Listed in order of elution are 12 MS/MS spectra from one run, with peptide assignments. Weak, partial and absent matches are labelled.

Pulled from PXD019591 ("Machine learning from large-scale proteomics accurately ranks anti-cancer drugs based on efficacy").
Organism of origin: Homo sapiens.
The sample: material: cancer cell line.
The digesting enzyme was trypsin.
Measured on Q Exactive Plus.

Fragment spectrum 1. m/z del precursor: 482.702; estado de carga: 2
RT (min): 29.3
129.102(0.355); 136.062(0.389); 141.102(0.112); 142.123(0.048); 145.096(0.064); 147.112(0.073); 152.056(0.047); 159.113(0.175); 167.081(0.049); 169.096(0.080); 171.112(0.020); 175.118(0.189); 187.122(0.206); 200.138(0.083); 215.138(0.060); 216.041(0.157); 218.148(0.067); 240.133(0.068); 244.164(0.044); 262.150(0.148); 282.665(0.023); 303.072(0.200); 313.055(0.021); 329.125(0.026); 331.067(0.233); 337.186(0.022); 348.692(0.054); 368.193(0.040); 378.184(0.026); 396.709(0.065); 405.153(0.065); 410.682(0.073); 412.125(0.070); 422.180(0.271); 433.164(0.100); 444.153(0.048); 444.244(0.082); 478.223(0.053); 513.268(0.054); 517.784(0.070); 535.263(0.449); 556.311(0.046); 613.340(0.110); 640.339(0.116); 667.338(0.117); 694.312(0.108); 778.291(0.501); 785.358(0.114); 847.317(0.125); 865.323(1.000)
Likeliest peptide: VSY[+79.9663]IC[+57.0215]SR
Reliability: 0.99
Elemental formula: C37H62N11O15PS
Calculated mass: 963.3885 Da
Share of listed intensity explained: 57%
Ion assignments:
mz,ion
175.118,y1
262.150,y2
422.180,y3
535.263,y4
778.291,y5
865.323,y6
433.164,y6^2
405.153,y3-NH3
847.317,y6-H2O
169.096,b2-H2O
412.125,b3-H2O
159.113,a2
303.072,int(SY[+79.9663]-CO)
313.055,int(SY[+79.9663]-H2O)
331.067,int(SY[+79.9663])
444.153,int(SY[+79.9663]I)
216.041,imm Y(ph)

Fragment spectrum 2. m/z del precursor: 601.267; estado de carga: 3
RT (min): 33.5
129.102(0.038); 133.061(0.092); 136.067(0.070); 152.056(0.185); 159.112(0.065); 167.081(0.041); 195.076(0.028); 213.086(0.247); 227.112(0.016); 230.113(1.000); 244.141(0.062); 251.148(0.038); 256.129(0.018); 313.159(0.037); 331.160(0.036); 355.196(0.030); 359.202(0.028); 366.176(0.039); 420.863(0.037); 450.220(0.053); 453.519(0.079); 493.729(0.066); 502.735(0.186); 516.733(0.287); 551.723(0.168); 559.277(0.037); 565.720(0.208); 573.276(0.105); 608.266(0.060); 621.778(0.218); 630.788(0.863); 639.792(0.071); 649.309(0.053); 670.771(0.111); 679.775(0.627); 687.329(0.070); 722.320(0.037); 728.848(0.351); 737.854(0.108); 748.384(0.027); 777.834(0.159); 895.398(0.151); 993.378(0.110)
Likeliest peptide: SRS[+79.9663]HTSEGAHLDITPN
Reliability: 0.90
Other possibilities: S[+79.9663]RSHTSEGAHLDITPN [0.05]
Elemental formula: C70H113N24O30P
Calculated mass: 1800.7792 Da
Share of listed intensity explained: 71%
Protein: Protein NDRG1 (NDRG1, Q92597)
Ion assignments, assuming the first:
mz,ion
133.061,y1
230.113,y2
331.160,y3
559.277,y5
244.141,b2
993.378,b9
565.720,b10^2
679.775,b12^2
213.086,y2-NH3
227.112,b2-NH3
313.159,b3-H3PO4
450.220,b4-H3PO4
895.398,b9-H3PO4
516.733,b10-H3PO4^2
573.276,b11-H3PO4^2
630.788,b12-H3PO4^2
670.771,b12-H2O^2
687.329,b13-H3PO4^2
737.854,b14-H3PO4^2
777.834,b14-H2O^2
251.148,int(HL)
366.176,int(HLD)

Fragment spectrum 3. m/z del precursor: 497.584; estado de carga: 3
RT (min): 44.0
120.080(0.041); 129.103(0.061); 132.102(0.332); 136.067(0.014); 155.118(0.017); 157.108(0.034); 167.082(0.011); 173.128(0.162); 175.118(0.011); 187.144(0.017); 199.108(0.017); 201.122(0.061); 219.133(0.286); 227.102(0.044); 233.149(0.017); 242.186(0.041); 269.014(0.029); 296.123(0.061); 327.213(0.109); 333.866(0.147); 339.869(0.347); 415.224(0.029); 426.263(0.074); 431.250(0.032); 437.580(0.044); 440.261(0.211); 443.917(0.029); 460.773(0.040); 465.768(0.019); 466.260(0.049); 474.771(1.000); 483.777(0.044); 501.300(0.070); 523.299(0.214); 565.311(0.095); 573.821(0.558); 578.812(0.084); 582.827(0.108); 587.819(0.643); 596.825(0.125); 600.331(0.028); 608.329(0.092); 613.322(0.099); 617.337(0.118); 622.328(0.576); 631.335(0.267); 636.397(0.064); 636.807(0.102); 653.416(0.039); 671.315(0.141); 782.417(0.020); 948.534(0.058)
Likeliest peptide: RLGGLRPES[+79.9663]PESL
Reliability: 0.99
Elemental formula: C60H104N19O23P
Calculated mass: 1489.7290 Da
Share of listed intensity explained: 52%
Protein: Coiled-coil domain-containing protein 86 (CCDC86, Q9H6F5)
Ion assignments:
mz,ion
132.102,y1
219.133,y2
327.213,b3
653.416,b6
440.261,b8^2
636.807,b11^2
201.122,y2-H2O
636.397,b6-NH3
431.250,b8-H2O^2
948.534,b9-H3PO4
474.771,b9-H3PO4^2
523.299,b10-H3PO4^2
587.819,b11-H3PO4^2
631.335,b12-H3PO4^2
671.315,b12-H2O^2
199.108,int(PE-CO)
227.102,int(PE)

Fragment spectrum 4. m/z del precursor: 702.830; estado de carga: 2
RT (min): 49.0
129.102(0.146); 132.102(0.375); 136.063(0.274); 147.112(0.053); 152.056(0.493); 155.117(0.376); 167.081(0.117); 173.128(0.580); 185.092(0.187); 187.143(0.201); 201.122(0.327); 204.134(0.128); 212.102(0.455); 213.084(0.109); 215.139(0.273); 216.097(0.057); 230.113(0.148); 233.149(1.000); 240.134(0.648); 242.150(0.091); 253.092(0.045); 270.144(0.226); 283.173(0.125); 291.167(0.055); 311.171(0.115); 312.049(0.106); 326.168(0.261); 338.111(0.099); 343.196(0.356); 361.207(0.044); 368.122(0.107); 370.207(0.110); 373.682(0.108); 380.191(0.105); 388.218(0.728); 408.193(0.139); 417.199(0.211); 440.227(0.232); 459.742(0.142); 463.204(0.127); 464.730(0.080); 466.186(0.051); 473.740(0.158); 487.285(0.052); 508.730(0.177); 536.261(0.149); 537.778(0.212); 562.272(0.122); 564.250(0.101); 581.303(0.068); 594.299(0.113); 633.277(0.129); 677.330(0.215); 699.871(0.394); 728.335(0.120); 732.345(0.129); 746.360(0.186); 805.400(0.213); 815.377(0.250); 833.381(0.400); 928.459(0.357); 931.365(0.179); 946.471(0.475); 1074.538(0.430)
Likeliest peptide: SLS[+79.9663]PNHNTLQTL
Reliability: 0.95
Elemental formula: C56H94N17O23P
Calculated mass: 1403.6446 Da
Share of listed intensity explained: 40%
Protein: E3 ubiquitin-protein ligase MYCBP2 (MYCBP2, O75592)
Ion assignments:
mz,ion
132.102,y1
233.149,y2
361.207,y3
201.122,b2
368.122,b3
931.365,b8
466.186,b8^2
215.139,y2-H2O
343.196,y3-H2O
270.144,b3-H3PO4
732.345,b7-H3PO4
833.381,b8-H3PO4
417.199,b8-H3PO4^2
946.471,b9-H3PO4
473.740,b9-H3PO4^2
1074.538,b10-H3PO4
173.128,a2
463.204,int(PNHN)
564.250,int(PNHNT)
677.330,int(PNHNTL)

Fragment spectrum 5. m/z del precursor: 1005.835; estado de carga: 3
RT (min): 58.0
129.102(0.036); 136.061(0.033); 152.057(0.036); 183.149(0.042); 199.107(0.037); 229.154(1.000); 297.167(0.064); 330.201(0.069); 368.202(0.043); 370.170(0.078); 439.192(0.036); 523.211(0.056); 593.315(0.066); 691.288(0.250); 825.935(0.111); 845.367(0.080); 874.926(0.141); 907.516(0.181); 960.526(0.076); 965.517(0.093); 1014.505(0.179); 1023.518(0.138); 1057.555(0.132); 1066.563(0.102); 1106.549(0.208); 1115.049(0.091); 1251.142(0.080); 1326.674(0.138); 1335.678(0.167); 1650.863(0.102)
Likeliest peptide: RAS[+79.9663]AGPAPGPVVTAEGLHPSLPSPTGNSTPL
Reliability: 0.90
Elemental formula: C128H208N37O45P
Calculated mass: 3014.4863 Da
Share of listed intensity explained: 71%
Protein: TBC1 domain family member 10B (TBC1D10B, Q4KMP7)
Ion assignments:
mz,ion
229.154,y2
330.201,y3
691.288,b7
845.367,b9
874.926,b18^2
1023.518,b21^2
297.167,b3-H3PO4
368.202,b4-H3PO4
593.315,b7-H3PO4
1650.863,b18-H3PO4
825.935,b18-H3PO4^2
1014.505,b21-H2O^2
1066.563,b23-H3PO4^2
1106.549,b23-H2O^2
1251.142,b27-H3PO4^2
199.107,int(PT)
370.170,int(PTGN)

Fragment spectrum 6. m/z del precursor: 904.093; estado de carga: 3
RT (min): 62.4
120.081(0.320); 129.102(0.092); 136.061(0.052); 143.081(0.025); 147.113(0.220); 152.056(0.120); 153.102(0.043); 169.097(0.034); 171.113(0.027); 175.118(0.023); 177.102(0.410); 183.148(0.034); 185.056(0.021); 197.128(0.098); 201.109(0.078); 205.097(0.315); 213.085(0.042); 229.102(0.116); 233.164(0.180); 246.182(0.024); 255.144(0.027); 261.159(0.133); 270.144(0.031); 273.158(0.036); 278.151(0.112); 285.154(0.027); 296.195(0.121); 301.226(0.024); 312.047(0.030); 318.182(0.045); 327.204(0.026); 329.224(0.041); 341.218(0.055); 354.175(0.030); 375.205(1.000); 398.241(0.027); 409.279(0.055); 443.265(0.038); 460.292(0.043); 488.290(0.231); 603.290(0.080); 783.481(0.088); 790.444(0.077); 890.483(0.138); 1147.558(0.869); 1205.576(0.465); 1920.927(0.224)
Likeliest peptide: GFIDS[+79.9663]DTDAEEERIPATPVVIPMK
Reliability: 0.70
Other possibilities: GFIDSDT[+79.9663]DAEEERIPATPVVIPMK [0.20]; another sequence or form [0.10]
Protein: Mediator of DNA damage checkpoint protein 1 (MDC1, Q14676)
Ion assignments, assuming the first:
mz,ion
147.113,y1
278.151,y2
375.205,y3
488.290,y4
783.481,y7
790.444,y14^2
890.483,y16^2
205.097,b2
318.182,b3
129.102,y1-H2O
177.102,a2
169.097,int(PA)
197.128,int(PV)
229.102,int(PM)
233.164,int(FI-CO)
261.159,int(FI)
270.144,int(PAT)
296.195,int(PVV)
409.279,int(PVVI)
120.081,imm F

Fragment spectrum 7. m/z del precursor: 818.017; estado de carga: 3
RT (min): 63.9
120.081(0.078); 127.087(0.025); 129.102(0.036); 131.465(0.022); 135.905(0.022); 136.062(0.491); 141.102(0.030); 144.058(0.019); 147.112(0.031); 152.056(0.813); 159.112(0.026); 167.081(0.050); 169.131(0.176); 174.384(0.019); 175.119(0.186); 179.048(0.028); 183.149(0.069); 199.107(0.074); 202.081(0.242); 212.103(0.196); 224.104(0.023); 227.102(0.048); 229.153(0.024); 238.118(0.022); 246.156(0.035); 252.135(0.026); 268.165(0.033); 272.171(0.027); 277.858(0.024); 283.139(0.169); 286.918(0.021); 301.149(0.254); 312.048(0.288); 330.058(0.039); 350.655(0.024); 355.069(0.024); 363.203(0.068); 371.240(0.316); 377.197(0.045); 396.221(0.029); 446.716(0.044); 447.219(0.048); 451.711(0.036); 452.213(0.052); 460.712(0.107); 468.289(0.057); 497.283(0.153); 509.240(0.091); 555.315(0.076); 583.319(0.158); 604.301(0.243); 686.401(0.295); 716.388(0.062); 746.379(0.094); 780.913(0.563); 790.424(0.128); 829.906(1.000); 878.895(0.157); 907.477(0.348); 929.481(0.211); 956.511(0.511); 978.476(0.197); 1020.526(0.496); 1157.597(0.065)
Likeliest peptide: NSVLS[+79.9663]DPGLDS[+79.9663]PRTS[+79.9663]PVIMAR
Reliability: 0.80
Other possibilities: NSVLS[+79.9663]DPGLDS[+79.9663]PRT[+79.9663]SPVIMAR [0.10]
Protein: Rho guanine nucleotide exchange factor 11 (ARHGEF11, O15085)
Ion assignments, assuming the first:
mz,ion
175.119,y1
246.156,y2
377.197,y3
686.401,y6
604.301,y10^2
878.895,y15^2
202.081,b2
301.149,b3
555.315,y10-H3PO4^2
829.906,y15-H3PO4^2
283.139,b3-H2O
396.221,b4-H2O
268.165,int(PGL)

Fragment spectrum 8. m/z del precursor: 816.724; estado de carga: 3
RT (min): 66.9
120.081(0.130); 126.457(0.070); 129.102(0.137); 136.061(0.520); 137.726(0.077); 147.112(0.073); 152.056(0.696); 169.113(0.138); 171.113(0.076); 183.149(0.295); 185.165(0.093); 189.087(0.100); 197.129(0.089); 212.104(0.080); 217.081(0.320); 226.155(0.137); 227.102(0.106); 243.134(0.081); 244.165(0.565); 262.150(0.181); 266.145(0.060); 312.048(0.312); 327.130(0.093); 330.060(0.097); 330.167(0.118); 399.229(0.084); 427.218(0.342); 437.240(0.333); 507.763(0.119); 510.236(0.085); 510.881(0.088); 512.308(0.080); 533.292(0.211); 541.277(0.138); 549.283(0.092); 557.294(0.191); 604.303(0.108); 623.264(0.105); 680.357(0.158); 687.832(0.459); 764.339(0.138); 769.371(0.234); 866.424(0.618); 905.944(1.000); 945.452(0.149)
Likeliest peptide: TDLPLPPELPGGDLS[+79.9663]PPDSPEPK
Reliability: 0.90
Elemental formula: C106H167N24O40P
Calculated mass: 2447.1509 Da
Share of listed intensity explained: 54%
Protein: Cyclin-dependent kinase 12 (CDK12, Q9NYV4)
Ion assignments:
mz,ion
147.112,y1
244.165,y2
557.294,y5
769.371,y7
866.424,y8
217.081,b2
330.167,b3
427.218,b4
129.102,y1-H2O
226.155,y2-H2O
687.832,y14-H3PO4^2
905.944,y18-H3PO4^2
189.087,a2
212.104,int(PGG)
227.102,int(PE)
243.134,int(EL)
327.130,int(PGGD)
437.240,int(LPPE)
623.264,int(PPDSPE)

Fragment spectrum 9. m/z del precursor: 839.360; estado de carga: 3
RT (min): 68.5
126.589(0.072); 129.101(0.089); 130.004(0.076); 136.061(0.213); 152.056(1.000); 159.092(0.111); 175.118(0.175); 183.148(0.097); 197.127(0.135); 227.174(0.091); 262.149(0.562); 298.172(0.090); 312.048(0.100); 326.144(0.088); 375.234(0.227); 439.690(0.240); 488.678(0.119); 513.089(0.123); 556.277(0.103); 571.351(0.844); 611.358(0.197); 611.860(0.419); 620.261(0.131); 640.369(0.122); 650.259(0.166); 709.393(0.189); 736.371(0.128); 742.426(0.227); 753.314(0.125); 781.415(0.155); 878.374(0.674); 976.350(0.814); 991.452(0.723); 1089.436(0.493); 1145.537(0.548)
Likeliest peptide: SRS[+79.9663]GS[+79.9663]IVELIAGGGSSC[+57.0215]S[+79.9663]PVLSR
Reliability: 0.40
Other possibilities: S[+79.9663]RSGS[+79.9663]IVELIAGGGSSC[+57.0215]S[+79.9663]PVLSR [0.25]; S[+79.9663]RS[+79.9663]GSIVELIAGGGSSC[+57.0215]S[+79.9663]PVLSR [0.20]; another sequence or form [0.15]
Protein: Huntingtin (HTT, P42858)
Ion assignments, assuming the first:
mz,ion
175.118,y1
262.149,y2
375.234,y3
571.351,y5
976.350,b8
488.678,b8^2
1089.436,b9
640.369,y6-H3PO4
1145.537,y12-H3PO4
650.259,b6-H3PO4
878.374,b8-H3PO4
439.690,b8-H3PO4^2
991.452,b9-H3PO4
197.127,int(PV)
227.174,int(LI)

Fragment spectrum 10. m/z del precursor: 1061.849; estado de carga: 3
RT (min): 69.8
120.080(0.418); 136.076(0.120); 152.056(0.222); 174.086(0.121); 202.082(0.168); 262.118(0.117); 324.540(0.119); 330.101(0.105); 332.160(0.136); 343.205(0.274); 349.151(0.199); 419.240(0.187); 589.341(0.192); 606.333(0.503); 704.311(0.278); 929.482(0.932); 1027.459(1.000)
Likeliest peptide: NSFNNPAYYVLEGVPHQLLPPEPPS[+79.9663]PAR
Reliability: 0.60
Other possibilities: another sequence or form [0.40]
Ion assignments:
mz,ion
343.205,y3
704.311,y6
1027.459,y9
202.082,b2
349.151,b3
606.333,y6-H3PO4
929.482,y9-H3PO4
174.086,a2
262.118,int(FN)
332.160,int(PAY)
589.341,int(PHQLL)
120.080,imm F
136.076,imm Y

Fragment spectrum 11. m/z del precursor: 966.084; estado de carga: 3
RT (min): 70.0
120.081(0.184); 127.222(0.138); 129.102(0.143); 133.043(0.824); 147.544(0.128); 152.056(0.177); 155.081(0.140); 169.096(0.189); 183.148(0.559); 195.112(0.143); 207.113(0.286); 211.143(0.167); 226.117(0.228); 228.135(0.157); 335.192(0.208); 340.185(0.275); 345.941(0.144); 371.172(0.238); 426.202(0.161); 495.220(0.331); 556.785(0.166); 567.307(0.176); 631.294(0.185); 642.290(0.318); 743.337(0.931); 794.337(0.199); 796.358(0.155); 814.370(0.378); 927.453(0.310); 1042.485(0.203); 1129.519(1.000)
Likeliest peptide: S[+79.9663]FC[+57.0215]PIELNIN[+0.9840]GSPGAESDLATFC[+57.0215]TSK
Reliability: 0.75
Other possibilities: S[+79.9663]FC[+57.0215]PIELN[+0.9840]INGSPGAESDLATFC[+57.0215]TSK [0.15]
Protein: Histone-lysine N-methyltransferase SETD2 (SETD2, Q9BYW2)
Ion assignments, assuming the first:
mz,ion
335.192,y3
495.220,y4
642.290,y5
743.337,y6
814.370,y7
927.453,y8
1042.485,y9
1129.519,y10
129.102,y1-H2O
796.358,y7-H2O
155.081,int(PG)
183.148,int(PI-CO)
211.143,int(PI)
226.117,int(PGA)
228.135,int(LN)
340.185,int(PIE)
371.172,int(C[+57.0215]PI)
120.081,imm F
133.043,imm C(cam)

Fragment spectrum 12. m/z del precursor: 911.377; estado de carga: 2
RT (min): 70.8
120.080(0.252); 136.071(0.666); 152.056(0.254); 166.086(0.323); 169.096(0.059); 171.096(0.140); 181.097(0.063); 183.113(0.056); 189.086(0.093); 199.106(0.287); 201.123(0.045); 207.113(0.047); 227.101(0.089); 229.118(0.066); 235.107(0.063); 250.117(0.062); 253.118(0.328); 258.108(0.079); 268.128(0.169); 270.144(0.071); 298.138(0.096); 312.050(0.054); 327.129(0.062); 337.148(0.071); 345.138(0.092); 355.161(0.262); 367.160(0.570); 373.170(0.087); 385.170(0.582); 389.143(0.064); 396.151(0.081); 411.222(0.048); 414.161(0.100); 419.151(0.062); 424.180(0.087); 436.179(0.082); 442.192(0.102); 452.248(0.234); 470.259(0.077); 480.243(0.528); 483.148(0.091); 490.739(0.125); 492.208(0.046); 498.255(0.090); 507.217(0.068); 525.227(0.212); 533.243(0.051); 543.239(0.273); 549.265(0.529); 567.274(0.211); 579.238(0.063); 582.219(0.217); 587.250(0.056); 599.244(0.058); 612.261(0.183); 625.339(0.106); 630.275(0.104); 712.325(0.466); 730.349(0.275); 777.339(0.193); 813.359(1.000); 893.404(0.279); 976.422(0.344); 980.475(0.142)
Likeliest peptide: S[+79.9663]SLDLSYYPTSSSTSF
Reliability: 0.50
Other possibilities: SS[+79.9663]LDLSYYPTSSSTSF [0.35]; another sequence or form [0.15]
Protein: Emerin (EMD, P50402)
Ion assignments, assuming the first:
mz,ion
166.086,y1
253.118,y2
813.359,y8
976.422,y9
483.148,b4
235.107,y2-H2O
270.144,b3-H3PO4
385.170,b4-H3PO4
498.255,b5-H3PO4
373.170,int(PTSS)
120.080,imm F